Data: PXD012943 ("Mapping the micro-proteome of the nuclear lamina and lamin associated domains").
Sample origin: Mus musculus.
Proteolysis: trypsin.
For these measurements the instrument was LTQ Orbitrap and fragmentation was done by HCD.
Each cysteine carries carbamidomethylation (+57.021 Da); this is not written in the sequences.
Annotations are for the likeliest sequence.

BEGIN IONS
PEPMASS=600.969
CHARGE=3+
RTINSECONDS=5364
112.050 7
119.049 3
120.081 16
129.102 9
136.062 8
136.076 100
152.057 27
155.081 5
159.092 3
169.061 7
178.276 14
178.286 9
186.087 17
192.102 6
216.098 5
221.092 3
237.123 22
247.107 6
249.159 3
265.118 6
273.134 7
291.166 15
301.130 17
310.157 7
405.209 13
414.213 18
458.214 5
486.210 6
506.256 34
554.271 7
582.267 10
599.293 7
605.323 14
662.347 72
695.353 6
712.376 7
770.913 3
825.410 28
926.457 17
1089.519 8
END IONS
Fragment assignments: {"y3": 291.166, "y4": 405.209, "y5": 506.256, "y6": 605.323, "y7": 662.347, "y8": 825.410, "y9": 926.457, "y10": 1089.519, "b2": 186.087, "b4": 486.210, "b5": 599.293, "b6": 712.376, "y1-H2O": 129.102, "b2-NH3": 169.061, "b5-NH3": 582.267, "b6-NH3": 695.353, "a4": 458.214, "internal TN": 216.098, "internal YG": 221.092, "internal YT-CO": 237.123, "internal YT-H2O": 247.107, "internal YT": 265.118, "internal NW-CO": 273.134, "internal NW": 301.130, "internal NWL": 414.213, "immonium Y": 136.076, "immonium W": 159.092}
Assignment: GQNWLIYTYGVTNSGK
Est. probability: 99%
Alternatives: none found
Mods: none; Molecular formula: C82H121N21O25; Theoretical neutral mass: 1799.8842 Da; Explained intensity: 80%; Cleavages seen: 11 of 15; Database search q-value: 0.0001; Taxon: Mus musculus